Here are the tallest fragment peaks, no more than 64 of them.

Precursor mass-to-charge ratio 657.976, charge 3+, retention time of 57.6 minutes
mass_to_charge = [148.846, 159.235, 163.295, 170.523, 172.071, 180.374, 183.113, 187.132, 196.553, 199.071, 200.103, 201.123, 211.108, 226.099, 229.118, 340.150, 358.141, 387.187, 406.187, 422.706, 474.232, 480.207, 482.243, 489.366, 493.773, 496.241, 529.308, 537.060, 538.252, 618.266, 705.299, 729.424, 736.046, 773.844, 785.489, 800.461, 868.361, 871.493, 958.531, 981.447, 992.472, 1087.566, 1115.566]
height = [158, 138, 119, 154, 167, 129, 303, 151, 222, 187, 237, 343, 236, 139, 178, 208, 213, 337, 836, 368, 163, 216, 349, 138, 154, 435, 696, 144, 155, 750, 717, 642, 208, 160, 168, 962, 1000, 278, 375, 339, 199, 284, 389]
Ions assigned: 406.187 [y_3 +AC[Carbamidomethyl]R], 618.266 [y_5 +PD], 705.299 [y_6 +S], 868.361 [y_7 +Y], 981.447 [y_8 +I], 172.071 [b_2 +NG], 387.187 [b_7²⁺], 422.706 [b_8²⁺ +A], 496.241 [b_9²⁺ +F]
Best match: NGVEHVHAFIYSPDAC[Carbamidomethyl]R
Estimated confidence: 99%
PTMs: carbamidomethylation on C16
Matched intensity: 36%
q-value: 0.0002
Neutral mass: 1970.906 Da

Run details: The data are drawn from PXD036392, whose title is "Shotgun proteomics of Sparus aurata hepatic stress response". The sample derives from Sparus aurata. The sample: material: liver; trial: net handling; time: 45 days. Peptides were produced with trypsin as the protease. Mass spectrometer: Q Exactive.